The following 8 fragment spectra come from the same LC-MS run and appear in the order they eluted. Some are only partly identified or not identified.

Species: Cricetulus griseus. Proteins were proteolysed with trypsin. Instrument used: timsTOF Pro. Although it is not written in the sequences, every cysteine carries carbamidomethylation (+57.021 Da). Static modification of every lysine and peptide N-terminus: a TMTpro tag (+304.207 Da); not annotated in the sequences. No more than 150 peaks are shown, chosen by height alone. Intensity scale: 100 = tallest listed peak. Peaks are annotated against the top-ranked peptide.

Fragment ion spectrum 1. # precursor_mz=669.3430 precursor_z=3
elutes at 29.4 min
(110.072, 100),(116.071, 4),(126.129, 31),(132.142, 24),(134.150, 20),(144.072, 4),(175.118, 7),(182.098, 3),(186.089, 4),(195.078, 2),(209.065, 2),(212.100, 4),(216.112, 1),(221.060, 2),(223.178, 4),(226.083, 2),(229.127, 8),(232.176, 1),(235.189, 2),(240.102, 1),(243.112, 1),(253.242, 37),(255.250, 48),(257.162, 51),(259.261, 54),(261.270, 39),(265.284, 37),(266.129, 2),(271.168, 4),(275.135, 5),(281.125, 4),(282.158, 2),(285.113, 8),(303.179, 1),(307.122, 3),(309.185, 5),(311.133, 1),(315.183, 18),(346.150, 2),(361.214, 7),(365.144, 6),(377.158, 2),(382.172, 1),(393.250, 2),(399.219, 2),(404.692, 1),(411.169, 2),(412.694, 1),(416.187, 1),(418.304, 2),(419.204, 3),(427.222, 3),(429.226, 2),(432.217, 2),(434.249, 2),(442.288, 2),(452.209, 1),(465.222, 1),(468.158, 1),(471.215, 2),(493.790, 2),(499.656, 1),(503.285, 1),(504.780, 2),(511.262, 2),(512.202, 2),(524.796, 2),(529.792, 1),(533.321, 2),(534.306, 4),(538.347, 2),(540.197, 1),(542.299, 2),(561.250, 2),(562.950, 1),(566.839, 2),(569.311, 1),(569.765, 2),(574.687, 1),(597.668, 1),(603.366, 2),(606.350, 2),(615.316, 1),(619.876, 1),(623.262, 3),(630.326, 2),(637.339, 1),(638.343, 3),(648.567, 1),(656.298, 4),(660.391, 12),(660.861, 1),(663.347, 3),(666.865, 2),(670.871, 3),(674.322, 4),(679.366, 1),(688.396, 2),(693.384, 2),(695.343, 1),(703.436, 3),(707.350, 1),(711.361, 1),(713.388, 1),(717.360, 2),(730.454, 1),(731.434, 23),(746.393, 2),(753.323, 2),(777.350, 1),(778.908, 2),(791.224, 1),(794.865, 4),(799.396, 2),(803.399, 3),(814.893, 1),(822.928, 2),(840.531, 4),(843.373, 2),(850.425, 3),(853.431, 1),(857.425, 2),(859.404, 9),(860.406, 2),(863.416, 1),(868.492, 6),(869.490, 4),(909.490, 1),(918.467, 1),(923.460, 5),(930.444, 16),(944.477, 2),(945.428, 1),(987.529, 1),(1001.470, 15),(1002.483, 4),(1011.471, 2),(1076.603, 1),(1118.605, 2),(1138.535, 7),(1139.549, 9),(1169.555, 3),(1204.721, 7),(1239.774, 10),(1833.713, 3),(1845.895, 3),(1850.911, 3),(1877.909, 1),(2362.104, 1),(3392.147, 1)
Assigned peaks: 175.118 y1, 303.179 y3, 432.217 y4, 674.322 y7, 859.404 y9, 930.444 y10, 1001.470 y11, 1138.535 y12, 569.765 y12^2, 794.865 y17^2, 418.304 b1, 603.366 b3, 660.391 b4, 731.434 b5, 868.492 b6, 503.285 b7^2, 1076.603 b8, 666.865 b11^2, 656.298 y7-H2O, 561.250 y12-NH3^2, 987.529 b7-H2O, 529.792 b8-H2O^2, 693.384 b12-H2O^2, 778.908 b14-H2O^2, 703.436 a5, 663.347 precursor-H2O^3, 110.072 immonium H, 126.129 tag reporter, 132.142 tag reporter, 134.150 tag reporter, 860.406 y9 M+1, 869.490 b6 M+1
Top hit: LGQGAHHAAGQAGNEAGR, firm
Theoretical neutral mass: 2005.0163 Da | Bonds covered: 12 of 17

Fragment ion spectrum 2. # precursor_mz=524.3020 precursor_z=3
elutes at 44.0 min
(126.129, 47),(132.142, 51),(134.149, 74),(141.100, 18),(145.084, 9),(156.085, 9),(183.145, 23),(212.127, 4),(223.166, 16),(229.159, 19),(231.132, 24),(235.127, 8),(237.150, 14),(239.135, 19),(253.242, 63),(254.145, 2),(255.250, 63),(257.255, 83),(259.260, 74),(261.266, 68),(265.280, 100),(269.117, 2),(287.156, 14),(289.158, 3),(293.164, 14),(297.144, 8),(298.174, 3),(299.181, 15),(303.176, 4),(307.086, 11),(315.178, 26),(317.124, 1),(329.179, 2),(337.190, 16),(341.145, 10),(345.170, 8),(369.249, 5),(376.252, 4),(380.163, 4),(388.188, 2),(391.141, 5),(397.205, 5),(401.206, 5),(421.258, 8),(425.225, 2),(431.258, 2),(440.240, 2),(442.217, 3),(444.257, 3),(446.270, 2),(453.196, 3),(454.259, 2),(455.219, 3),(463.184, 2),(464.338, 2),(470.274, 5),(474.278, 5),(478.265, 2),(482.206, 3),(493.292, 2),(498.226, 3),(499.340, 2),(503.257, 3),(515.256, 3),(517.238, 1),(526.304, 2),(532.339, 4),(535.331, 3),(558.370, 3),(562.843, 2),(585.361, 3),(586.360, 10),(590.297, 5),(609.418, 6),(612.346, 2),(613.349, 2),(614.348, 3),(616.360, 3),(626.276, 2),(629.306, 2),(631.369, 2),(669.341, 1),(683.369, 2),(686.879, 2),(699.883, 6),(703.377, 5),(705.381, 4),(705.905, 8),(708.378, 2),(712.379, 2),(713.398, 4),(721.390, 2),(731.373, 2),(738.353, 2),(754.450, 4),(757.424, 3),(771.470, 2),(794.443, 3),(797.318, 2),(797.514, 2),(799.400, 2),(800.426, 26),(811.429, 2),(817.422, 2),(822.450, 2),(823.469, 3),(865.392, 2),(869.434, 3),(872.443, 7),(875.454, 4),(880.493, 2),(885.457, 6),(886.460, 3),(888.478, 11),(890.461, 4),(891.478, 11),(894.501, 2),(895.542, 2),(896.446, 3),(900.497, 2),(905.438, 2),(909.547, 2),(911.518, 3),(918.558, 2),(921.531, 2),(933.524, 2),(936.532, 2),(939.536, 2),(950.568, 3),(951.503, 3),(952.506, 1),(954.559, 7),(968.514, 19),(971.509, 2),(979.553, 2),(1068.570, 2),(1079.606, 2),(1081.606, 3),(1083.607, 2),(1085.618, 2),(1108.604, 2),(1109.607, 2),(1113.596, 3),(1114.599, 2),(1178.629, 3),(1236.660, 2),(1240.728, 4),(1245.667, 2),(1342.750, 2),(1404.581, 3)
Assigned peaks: 303.176 y2, 503.257 y4, 590.297 y5, 703.377 y6, 800.426 y7, 968.514 y9, 376.252 b1, 771.470 b5, 951.503 y9-NH3, 1178.629 y11-NH3, 586.360 b3-NH3, 754.450 b5-NH3, 526.304 b8-NH3^2, 126.129 tag reporter, 132.142 tag reporter, 134.149 tag reporter, 952.506 y9-NH3 M+1
Top hit: AARPAPLSAEQR, good
Theoretical neutral mass: 1569.8912 Da | Bonds covered: 7 of 11

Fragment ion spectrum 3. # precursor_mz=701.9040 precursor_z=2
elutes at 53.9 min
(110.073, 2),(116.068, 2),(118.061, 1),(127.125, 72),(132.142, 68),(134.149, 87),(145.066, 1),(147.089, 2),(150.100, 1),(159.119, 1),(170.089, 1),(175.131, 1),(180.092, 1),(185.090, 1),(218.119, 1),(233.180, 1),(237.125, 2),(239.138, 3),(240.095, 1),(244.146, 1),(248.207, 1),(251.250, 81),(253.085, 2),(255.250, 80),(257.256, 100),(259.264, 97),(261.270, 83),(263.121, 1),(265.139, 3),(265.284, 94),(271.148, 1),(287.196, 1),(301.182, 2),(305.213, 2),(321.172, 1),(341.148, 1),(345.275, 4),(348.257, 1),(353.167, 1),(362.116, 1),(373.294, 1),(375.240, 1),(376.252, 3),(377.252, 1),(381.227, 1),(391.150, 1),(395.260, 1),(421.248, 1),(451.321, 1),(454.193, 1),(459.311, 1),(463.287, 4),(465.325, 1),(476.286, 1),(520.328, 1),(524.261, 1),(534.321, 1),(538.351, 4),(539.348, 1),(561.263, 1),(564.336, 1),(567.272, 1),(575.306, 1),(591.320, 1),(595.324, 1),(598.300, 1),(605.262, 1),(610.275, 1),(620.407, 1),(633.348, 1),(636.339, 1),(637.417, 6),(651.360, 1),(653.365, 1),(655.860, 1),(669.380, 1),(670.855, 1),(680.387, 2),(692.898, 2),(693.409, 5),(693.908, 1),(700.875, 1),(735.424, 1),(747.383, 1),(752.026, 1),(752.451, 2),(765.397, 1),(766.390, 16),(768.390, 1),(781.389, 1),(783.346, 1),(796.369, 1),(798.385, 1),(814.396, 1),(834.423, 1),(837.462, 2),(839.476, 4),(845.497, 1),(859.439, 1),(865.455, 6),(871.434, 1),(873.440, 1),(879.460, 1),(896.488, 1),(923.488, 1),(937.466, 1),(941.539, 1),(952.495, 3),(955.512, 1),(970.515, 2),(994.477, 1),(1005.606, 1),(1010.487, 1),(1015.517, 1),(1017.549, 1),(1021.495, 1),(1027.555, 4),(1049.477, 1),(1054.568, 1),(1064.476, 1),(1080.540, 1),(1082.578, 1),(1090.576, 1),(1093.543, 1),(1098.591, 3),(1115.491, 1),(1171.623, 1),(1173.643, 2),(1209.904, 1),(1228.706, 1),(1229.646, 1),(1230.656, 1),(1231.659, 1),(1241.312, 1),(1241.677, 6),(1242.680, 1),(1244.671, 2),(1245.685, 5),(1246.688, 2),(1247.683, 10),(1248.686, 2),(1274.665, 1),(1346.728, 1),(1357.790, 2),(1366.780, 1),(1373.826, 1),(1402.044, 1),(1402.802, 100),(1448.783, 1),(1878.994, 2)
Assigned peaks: 451.321 y1, 538.351 y2, 637.417 y3, 752.451 y4, 839.476 y5, 1027.555 y7, 376.252 b1, 463.287 b2, 564.336 b3, 651.360 b4, 766.390 b5, 865.455 b6, 952.495 b7, 735.424 y4-NH3, 923.488 y6-NH3, 633.348 b4-H2O, 348.257 a1, 837.462 a6, 692.898 precursor-H2O^2, 1402.802 precursor, 305.213 intact tag, 127.125 tag reporter, 132.142 tag reporter, 134.149 tag reporter, 377.252 b1 M+1
Top hit: ASTSDVSK, good
Theoretical neutral mass: 1401.7961 Da | Bonds covered: 7 of 7

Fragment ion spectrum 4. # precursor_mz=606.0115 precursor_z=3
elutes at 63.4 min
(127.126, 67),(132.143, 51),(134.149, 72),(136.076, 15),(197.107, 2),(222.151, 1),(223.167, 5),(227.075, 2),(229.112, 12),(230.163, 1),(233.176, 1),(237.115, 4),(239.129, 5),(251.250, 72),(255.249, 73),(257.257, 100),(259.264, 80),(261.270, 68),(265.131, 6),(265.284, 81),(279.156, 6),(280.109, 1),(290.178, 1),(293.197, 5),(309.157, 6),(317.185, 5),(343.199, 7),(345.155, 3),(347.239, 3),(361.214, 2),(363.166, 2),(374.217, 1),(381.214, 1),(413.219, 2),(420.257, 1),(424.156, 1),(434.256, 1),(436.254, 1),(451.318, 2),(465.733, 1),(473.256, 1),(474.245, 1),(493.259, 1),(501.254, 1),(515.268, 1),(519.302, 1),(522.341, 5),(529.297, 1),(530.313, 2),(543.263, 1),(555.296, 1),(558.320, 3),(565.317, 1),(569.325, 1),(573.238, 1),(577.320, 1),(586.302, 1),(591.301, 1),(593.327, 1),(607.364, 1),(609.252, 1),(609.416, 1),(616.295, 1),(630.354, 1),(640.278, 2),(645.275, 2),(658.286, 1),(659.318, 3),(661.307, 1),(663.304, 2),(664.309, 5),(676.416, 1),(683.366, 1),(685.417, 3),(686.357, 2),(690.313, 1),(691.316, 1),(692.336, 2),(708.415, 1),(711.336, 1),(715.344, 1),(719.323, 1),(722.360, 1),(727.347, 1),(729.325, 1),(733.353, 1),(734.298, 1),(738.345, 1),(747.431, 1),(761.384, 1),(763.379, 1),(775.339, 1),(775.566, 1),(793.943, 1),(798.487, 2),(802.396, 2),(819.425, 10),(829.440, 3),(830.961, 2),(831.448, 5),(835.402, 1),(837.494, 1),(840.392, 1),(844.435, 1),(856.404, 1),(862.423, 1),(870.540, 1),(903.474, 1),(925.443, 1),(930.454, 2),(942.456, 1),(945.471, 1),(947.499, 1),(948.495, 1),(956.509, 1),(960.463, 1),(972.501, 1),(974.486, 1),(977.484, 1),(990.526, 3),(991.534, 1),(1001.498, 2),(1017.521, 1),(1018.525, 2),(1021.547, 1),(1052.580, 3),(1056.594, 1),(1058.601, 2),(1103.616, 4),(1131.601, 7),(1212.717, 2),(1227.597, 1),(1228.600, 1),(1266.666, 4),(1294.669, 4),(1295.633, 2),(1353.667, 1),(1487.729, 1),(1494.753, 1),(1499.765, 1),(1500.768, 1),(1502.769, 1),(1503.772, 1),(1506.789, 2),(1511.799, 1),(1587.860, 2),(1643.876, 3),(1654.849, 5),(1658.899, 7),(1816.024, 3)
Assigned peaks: 451.318 y1, 685.417 y3, 819.425 b5, 474.245 b6^2, 1018.525 b7, 1131.601 b8, 1294.669 b9, 802.396 b5-NH3, 930.454 b6-NH3, 465.733 b6-NH3^2, 1001.498 b7-NH3, 501.254 b7-NH3^2, 990.526 a7, 1103.616 a8, 1266.666 a9, 1816.024 precursor, 136.076 immonium Y, 127.126 tag reporter, 132.143 tag reporter, 134.149 tag reporter, 991.534 a7 M+1
Top hit: GGREDQALYAK, good
Theoretical neutral mass: 1815.0136 Da | Bonds covered: 6 of 10

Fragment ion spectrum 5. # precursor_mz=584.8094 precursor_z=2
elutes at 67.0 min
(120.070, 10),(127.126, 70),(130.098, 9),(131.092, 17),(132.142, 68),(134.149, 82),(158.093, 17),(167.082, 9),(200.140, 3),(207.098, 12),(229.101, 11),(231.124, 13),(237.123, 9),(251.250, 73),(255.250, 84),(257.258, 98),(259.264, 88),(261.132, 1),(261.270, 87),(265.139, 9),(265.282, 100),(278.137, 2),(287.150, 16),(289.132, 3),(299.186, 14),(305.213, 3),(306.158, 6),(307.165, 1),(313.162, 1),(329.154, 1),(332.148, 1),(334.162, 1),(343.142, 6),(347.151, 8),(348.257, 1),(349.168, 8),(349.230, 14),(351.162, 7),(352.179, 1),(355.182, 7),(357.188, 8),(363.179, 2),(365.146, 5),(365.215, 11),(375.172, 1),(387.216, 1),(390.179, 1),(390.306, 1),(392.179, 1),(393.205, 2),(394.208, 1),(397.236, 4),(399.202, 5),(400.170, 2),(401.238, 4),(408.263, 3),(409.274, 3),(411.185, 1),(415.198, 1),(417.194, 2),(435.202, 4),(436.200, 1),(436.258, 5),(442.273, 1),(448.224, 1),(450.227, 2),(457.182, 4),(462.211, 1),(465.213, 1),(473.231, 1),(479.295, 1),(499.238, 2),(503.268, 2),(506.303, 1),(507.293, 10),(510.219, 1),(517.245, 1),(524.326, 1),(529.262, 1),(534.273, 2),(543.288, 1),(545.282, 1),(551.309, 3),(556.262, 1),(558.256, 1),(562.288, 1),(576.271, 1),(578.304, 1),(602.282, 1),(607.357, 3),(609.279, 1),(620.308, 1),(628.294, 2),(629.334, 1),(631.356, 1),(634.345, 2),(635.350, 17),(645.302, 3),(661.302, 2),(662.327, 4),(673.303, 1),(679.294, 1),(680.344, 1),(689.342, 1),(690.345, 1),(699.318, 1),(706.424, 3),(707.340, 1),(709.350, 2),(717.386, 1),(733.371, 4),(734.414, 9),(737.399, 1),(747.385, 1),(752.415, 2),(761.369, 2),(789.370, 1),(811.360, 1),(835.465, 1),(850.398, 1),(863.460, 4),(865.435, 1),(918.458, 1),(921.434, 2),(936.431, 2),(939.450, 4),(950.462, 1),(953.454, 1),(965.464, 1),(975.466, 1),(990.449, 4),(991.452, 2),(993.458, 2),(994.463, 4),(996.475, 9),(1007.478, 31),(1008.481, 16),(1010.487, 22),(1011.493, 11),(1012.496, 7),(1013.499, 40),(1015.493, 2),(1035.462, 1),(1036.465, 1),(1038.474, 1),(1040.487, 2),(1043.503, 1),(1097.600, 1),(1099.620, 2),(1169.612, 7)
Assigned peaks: 306.158 y2, 435.202 y3, 534.273 y4, 662.327 y5, 733.371 y6, 436.258 b1, 507.293 b2, 635.350 b3, 734.414 b4, 863.460 b5, 158.093 y1-NH3, 289.132 y2-NH3, 417.194 y3-H2O, 517.245 y4-NH3, 645.302 y5-NH3, 717.386 b4-NH3, 408.263 a1, 479.295 a2, 607.357 a3, 706.424 a4, 835.465 a5, 305.213 intact tag, 127.126 tag reporter, 132.142 tag reporter, 134.149 tag reporter
Top hit: MAQVEMR, good
Theoretical neutral mass: 1167.6065 Da | Bonds covered: 5 of 6

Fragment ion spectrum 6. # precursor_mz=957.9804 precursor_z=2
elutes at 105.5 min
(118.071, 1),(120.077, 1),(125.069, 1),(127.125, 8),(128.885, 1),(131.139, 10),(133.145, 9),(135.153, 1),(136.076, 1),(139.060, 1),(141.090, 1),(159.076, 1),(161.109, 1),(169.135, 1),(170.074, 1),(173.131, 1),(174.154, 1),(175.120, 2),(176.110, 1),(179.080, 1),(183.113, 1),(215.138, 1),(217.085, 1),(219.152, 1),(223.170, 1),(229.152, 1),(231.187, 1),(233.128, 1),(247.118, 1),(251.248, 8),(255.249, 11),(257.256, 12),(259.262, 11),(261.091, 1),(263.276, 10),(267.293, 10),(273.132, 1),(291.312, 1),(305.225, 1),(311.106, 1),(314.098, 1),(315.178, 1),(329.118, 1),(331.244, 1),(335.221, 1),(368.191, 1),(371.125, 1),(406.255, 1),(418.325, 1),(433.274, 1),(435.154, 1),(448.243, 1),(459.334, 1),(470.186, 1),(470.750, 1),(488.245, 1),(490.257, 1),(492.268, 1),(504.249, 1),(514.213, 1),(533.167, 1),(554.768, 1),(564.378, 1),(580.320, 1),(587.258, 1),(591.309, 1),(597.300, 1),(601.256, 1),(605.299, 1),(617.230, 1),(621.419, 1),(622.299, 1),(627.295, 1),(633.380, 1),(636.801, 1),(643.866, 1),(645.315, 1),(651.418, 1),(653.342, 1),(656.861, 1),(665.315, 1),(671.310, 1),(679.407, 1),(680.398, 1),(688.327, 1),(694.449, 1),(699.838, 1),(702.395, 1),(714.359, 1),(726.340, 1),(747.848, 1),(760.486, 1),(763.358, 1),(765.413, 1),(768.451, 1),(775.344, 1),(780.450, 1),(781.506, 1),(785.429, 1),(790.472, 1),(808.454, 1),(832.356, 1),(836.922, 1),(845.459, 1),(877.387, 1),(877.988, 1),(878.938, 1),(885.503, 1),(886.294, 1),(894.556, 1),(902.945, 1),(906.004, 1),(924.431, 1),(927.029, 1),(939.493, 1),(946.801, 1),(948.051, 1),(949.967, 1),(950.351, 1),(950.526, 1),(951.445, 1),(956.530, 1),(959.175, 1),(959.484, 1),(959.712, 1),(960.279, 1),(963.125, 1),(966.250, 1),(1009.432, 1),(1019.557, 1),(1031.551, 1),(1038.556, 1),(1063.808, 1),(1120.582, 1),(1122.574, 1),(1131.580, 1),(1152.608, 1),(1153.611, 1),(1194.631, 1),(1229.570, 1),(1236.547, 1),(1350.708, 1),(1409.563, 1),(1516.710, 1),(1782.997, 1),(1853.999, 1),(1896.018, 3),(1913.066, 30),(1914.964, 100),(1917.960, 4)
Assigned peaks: 175.120 y1, 490.257 y4, 605.299 y5, 763.358 y7, 877.387 y8, 1236.547 y11, 433.274 b1, 679.407 b3, 808.454 b4, 939.493 b5, 1038.556 b6, 1152.608 b7, 688.327 y6-H2O, 651.418 a3, 1914.964 precursor, 127.125 tag reporter, 131.139 tag reporter, 133.145 tag reporter, 135.153 tag reporter, 1153.611 b7 M+1
Top hit: QFVEMVNGTDSEVR, tentative

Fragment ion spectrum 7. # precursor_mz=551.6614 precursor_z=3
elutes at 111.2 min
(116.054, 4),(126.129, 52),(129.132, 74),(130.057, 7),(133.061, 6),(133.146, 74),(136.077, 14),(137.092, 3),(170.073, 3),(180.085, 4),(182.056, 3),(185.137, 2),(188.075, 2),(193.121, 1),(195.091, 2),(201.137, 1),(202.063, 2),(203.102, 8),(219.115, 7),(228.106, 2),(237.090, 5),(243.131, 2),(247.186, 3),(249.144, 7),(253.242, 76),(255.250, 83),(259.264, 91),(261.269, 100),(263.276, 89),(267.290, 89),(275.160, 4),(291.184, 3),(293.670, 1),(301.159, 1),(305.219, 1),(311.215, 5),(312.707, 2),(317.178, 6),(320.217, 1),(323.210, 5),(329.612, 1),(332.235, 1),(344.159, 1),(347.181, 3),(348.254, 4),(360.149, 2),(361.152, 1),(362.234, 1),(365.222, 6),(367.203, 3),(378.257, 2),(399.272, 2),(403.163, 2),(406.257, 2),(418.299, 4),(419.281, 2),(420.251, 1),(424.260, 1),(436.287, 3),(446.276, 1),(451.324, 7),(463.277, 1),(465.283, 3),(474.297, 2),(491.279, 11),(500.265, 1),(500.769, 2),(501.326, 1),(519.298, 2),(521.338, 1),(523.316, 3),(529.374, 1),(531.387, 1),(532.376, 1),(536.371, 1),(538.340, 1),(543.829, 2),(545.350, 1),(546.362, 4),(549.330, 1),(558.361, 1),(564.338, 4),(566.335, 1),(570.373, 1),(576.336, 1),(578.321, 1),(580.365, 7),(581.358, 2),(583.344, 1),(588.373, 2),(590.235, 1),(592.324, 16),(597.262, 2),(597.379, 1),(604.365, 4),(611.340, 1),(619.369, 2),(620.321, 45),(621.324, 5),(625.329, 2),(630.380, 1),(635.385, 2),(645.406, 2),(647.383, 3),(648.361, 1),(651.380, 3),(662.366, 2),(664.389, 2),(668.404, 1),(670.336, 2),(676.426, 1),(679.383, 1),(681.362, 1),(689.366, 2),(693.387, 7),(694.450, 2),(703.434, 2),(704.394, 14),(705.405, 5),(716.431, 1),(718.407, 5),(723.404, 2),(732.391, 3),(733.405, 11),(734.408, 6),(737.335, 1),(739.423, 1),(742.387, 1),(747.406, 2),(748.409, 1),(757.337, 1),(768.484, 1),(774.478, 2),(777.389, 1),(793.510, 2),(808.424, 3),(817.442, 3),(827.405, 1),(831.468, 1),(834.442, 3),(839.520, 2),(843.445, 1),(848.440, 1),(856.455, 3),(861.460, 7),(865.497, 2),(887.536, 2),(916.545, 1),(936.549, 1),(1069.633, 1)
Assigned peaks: 451.324 y1, 580.365 y2, 491.279 b2, 620.321 b3, 733.405 b4, 861.460 b5, 676.426 y3-NH3, 843.445 b5-H2O, 348.254 a1, 463.277 a2, 592.324 a3, 126.129 tag reporter, 129.132 tag reporter, 133.146 tag reporter, 621.324 b3 M+1, 734.408 b4 M+1
Top hit: ADELQVLEK, good
Theoretical neutral mass: 1651.9642 Da | Bonds covered: 6 of 8

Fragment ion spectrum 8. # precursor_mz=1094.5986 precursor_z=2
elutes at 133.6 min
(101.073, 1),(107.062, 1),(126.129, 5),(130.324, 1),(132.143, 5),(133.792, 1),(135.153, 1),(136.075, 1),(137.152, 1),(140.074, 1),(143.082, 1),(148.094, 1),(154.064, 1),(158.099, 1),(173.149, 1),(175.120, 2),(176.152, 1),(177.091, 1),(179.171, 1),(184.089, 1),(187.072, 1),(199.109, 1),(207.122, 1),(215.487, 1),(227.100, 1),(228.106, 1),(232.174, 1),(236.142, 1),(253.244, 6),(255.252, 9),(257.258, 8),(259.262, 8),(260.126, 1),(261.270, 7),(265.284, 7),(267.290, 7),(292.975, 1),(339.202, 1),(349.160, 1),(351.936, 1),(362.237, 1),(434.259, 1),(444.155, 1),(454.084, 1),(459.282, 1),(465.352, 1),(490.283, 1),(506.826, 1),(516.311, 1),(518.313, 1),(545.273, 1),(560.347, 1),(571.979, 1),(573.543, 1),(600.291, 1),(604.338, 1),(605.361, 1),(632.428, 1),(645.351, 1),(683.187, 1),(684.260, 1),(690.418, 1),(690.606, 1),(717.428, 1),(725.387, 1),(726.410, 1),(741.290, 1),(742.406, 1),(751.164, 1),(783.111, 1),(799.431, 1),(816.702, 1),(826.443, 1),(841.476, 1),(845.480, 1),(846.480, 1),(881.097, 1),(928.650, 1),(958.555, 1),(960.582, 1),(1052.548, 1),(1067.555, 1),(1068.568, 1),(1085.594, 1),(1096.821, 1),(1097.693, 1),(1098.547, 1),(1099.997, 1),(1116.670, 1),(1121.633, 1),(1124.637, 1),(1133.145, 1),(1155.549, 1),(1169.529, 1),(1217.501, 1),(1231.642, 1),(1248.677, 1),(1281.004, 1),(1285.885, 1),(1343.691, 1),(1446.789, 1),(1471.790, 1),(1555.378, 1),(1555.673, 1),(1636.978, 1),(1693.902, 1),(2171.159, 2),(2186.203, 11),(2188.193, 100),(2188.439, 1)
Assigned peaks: 175.120 y1, 516.311 y4, 645.351 y5, 742.406 y6, 841.476 y7, 1067.555 y9, 1471.790 y12, 362.237 b1, 604.338 b3, 717.428 b4, 845.480 b5, 958.555 b6, 1121.633 b7, 1446.789 b10, 725.387 y6-NH3, 1085.594 precursor-H2O^2, 2188.193 precursor, 136.075 immonium Y, 126.129 tag reporter, 132.143 tag reporter, 135.153 tag reporter, 846.480 b5 M+1
Top hit: GQNIQLYPEVPEVLER, tentative